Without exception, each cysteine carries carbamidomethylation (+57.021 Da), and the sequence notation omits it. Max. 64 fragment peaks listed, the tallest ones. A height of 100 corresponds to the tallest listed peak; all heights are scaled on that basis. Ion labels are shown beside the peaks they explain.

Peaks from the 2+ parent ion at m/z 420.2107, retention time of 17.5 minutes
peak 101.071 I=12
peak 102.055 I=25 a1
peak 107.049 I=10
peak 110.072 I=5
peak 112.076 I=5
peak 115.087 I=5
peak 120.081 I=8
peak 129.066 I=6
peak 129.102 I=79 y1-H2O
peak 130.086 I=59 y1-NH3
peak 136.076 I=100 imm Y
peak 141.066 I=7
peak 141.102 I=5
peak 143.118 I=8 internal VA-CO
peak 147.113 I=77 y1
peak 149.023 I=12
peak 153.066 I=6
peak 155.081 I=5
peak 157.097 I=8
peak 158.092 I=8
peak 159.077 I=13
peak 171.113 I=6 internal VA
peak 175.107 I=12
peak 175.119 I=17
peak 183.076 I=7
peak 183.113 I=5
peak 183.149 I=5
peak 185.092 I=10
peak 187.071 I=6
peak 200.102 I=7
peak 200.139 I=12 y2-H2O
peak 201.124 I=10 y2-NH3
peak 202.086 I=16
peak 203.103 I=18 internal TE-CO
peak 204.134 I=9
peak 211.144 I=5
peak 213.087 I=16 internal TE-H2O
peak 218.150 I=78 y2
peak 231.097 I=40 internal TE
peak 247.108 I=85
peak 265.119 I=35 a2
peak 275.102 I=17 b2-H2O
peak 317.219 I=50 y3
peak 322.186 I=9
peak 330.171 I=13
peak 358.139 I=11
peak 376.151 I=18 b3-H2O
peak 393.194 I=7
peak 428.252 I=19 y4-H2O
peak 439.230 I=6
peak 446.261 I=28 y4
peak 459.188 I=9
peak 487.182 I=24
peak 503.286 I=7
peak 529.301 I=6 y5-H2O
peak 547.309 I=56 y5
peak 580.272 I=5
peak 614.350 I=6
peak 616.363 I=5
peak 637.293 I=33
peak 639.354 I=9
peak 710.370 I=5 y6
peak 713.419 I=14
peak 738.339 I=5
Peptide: EYTEVAK
Estimated probability: 0.99
PTMs: none | Monoisotopic mass: 838.4072 Da | Explained intensity: 62% | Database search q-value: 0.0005 | Measured neutral mass: 838.407 Da | Residues the ladder does not order: none

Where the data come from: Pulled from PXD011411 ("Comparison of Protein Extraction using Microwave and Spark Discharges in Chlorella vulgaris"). The sample was prepared from Chlorella vulgaris. The sample: material: whole cells; treatment: spark discharge; extract: pellet; time: directly processed. The proteins were cleaved with trypsin. Setup: Q Exactive, HCD.